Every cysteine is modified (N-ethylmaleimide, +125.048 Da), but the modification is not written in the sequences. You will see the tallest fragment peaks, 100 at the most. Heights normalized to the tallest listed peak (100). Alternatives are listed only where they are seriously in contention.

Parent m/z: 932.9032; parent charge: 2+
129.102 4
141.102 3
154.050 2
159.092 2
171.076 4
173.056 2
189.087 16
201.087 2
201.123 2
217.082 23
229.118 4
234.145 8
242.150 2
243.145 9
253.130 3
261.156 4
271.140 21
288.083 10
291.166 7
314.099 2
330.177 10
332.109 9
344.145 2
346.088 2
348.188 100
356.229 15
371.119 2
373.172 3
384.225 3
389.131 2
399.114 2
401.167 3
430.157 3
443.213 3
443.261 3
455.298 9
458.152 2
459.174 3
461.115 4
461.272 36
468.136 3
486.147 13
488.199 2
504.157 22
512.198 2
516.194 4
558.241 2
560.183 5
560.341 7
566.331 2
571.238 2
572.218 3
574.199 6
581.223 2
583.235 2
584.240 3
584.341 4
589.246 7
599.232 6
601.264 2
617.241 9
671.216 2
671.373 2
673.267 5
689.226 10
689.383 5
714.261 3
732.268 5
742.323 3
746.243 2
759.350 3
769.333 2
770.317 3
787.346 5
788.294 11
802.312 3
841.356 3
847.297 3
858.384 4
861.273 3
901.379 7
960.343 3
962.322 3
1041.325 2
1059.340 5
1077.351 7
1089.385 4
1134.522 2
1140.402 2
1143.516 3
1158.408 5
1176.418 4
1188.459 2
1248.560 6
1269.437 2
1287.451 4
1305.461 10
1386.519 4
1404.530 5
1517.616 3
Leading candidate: SEDGDIDDDDVEVIK(gg)S (confidence 0.99)
Modified residues: a diglycine remnant of ubiquitin on K15; Formula: C74H117N19O37; Calculated mass: 1863.7858 Da; Share of listed intensity explained: 65%; Bonds covered: 13 of 15; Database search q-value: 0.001; Taxon: Caenorhabditis elegans; Measured neutral mass: 1863.792 Da; Specificity: one end was not made by the enzyme; Order taken from the database: S1-E2, K15-S16
Ion assignments: 348.188 is y(2), 461.272 is y(3), 560.341 is y(4), 689.383 is y(5), 1248.560 is y(10), 217.082 is b(2), 332.109 is b(3), 389.131 is b(4), 504.157 is b(5), 617.241 is b(6), 732.268 is b(7), 847.297 is b(8), 962.322 is b(9), 1077.351 is b(10), 1176.418 is b(11), 1305.461 is b(12), 1404.530 is b(13), 1517.616 is b(14), 330.177 is y(2)-H2O, 443.261 is y(3)-H2O, 671.373 is y(5)-H2O, 314.099 is b(3)-H2O, 371.119 is b(4)-H2O, 486.147 is b(5)-H2O, 599.232 is b(6)-H2O, 714.261 is b(7)-H2O, 1059.340 is b(10)-H2O, 1158.408 is b(11)-H2O, 1287.451 is b(12)-H2O, 1386.519 is b(13)-H2O, 189.087 is a(2), 589.246 is a(6), 173.056 is internal DG, 201.123 is internal DI-CO, 229.118 is internal DI, 288.083 is internal DGD, 344.145 is internal DID, 346.088 is internal DDD, 356.229 is internal IK(gg), 401.167 is internal DGDI, 443.213 is internal DVEV, 455.298 is internal VIK(gg), 459.174 is internal DIDD, 461.115 is internal DDDD, 584.341 is internal EVIK(gg)

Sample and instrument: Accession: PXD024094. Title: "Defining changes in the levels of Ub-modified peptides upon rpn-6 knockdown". The analysed material came from Caenorhabditis elegans. Worms lysed in urea, trypsin digested, diGly (K-ε-GG) antibody enrichment of Ub-peptides, C18 StageTip cleanup, label-free LC-MS/MS on Q Exactive Plus. Sample conditions: material: whole worms; genotype: wild type; time: day 5 of adulthood; extract: diGly (K-ε-GG) peptide enrichment; treatment: rpn-6 RNAi. The digesting enzyme was trypsin. Fragment ions were generated by HCD.